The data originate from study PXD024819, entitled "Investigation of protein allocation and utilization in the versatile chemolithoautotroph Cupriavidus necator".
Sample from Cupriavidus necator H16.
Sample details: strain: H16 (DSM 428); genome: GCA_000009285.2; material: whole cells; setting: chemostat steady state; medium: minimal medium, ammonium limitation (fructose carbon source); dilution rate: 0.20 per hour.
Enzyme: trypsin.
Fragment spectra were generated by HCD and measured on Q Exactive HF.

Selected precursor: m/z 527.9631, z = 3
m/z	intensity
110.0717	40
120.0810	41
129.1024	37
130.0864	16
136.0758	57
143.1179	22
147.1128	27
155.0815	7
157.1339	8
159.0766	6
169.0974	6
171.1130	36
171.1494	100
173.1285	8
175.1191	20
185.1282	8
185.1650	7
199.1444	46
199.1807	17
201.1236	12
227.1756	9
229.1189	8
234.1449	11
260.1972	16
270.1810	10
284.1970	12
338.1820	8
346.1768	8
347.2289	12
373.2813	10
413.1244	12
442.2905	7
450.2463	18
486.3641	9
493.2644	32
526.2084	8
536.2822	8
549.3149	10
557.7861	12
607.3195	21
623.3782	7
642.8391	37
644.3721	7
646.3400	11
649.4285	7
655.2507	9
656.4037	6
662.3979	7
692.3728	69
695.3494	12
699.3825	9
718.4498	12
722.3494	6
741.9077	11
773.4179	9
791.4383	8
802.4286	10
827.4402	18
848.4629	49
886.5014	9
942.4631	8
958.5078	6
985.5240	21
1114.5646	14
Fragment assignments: {"y1 +R": 175.12, "y4 +GFA": 450.25, "y5 +V": 549.31, "y6 +I": 662.40, "y8 +GE": 848.46, "y9 +H": 985.52, "y9++": 493.26, "y10 +E": 1114.56, "y10++": 557.79, "y11++ +V": 607.32, "y12++ +A": 642.84, "y13++ +V": 692.37, "y14++ +V": 741.91, "b2 +VV": 199.14, "b8": 791.44, "a2": 171.15, "int VA-CO": 143.12, "int VA": 171.11, "int VE-CO": 201.12, "int VE": 229.12, "int VVA": 270.18, "imm H": 110.07, "imm F": 120.08}
Proposed peptide: VVVAVEHGEIVGFAR, 99%
PTMs: none; Elemental formula: C72H116N20O20; Precursor error: -0.0 ppm; Matched intensity: 57%; Bond coverage: 12 of 14; From protein: Acetyltransferase (H16_B0069, Q0K549); Location: 43-57; Protein's organism: Cupriavidus necator; Neutral mass: 1580.867 Da; Order not fixed by the main ion series: G12-A14